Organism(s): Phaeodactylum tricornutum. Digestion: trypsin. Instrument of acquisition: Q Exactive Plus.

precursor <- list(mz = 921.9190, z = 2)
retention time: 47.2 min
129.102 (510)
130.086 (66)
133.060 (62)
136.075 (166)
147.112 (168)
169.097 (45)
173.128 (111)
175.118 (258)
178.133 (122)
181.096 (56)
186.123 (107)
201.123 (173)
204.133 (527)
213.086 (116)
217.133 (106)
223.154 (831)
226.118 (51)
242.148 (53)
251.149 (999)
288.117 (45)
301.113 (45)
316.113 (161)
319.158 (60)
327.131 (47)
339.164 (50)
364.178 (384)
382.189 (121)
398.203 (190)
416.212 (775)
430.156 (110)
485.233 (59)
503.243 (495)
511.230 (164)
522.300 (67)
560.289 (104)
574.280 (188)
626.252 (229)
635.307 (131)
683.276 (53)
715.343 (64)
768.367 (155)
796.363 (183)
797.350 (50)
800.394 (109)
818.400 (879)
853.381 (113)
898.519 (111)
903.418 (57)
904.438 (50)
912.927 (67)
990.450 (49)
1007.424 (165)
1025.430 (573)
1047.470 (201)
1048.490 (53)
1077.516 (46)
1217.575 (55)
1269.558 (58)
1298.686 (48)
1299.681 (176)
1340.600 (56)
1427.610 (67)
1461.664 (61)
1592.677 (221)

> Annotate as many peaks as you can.
147.112 (y1 +K); 204.133 (y2 +G); 319.158 (y3 +D); 416.212 (y4 +P); 503.243 (y5 +S); 574.280 (y6 +A); 818.400 (y8 +PF); 990.450 (y10 +GD); 1047.470 (y11 +G); 1217.575 (y13 +GL); 1592.677 (y16 +MED); 251.149 (b2 +HL); 382.189 (b3 +M); 511.230 (b4 +E); 626.252 (b5 +D); 683.276 (b6 +G); 796.363 (b7 +L); 853.381 (b8 +G); 1025.430 (b10 +GD); 1269.558 (b12 +PF); 1340.600 (b13 +A); 1427.610 (b14 +S); 129.102 (y1-18); 130.086 (y1-17); 186.123 (y2-18); 398.203 (y4-18); 485.233 (y5-18); 800.394 (y8-18); 364.178 (b3-18); 1007.424 (b10-18); 223.154 (a2); 768.367 (a7); 213.086 (DP internal); 327.131 (GGDP internal)

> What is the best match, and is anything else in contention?
HLMEDGLGGDPFASPDGK
How sure: 99%

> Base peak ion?
The ion b2 accounts for m/z 251.149: the first 2 residues (HL), charge 1+.

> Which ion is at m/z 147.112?
m/z 147.112 is y1: the last residue (K), charge 1+.

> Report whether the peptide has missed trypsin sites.
Missed cleavages: none.

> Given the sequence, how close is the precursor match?
Against the calculated m/z of 921.9200, the error is -1.1 ppm.